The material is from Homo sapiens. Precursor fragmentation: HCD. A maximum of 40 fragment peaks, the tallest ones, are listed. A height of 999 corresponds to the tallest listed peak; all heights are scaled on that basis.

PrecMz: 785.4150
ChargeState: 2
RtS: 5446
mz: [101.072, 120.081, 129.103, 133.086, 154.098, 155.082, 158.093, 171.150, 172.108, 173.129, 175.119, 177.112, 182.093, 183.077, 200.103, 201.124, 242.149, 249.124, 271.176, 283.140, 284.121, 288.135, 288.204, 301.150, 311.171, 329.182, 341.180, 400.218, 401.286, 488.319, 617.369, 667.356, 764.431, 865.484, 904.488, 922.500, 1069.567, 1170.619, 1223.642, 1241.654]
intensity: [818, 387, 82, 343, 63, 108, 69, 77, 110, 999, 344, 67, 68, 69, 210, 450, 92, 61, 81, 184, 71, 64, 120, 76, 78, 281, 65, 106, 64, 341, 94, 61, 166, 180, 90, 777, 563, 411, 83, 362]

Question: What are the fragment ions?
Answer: 173.129 -> a2+, 101.072 -> imm(Q), 922.500 -> y8+, 1069.567 -> y9+, 201.124 -> b2+, 1170.619 -> y10+, 120.081 -> imm(F), 1241.654 -> y11+, 175.119 -> y1+, 488.319 -> y4+, 329.182 -> b3+, 200.103 -> int QA, 283.140 -> int QAT-H2O, 865.484 -> y7+, 764.431 -> y6+, 288.204 -> y2+, 172.108 -> int QA-CO, 400.218 -> b4+, 242.149 -> int LQ, 904.488 -> y8-H2O+, 1223.642 -> y11-H2O+, 271.176 -> y2-NH3+, 311.171 -> b3-H2O+, 301.150 -> int QAT, 158.093 -> y1-NH3+, 401.286 -> y3+, 249.124 -> int TF

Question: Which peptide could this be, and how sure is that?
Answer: SLQATFGTFESILR 99%

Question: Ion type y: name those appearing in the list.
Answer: y1, y2, y3, y4, y6, y7, y8, y9, y10 and y11.

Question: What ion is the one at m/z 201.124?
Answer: The ion at m/z 201.124 is b2+, corresponding to the first 2 residues (SL), charge 1+.

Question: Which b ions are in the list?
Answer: b2, b3 and b4.